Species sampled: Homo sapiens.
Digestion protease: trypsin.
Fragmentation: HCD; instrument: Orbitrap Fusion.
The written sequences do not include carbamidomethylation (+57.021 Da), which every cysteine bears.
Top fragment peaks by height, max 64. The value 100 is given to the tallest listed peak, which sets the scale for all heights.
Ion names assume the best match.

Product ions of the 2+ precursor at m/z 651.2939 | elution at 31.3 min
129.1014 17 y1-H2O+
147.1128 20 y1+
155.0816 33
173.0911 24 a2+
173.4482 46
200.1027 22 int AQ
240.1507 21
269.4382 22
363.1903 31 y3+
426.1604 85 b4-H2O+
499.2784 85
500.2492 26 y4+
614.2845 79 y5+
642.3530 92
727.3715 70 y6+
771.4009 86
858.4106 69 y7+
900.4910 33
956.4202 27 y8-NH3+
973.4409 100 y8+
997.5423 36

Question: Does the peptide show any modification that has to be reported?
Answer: Negative.

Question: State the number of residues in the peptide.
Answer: It has 11 residues.

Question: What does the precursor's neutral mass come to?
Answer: 1300.573 Da, obtained as 2 × (m/z − 1.00728).

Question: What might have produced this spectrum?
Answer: EAQDMLNHSEK (confidence 99%)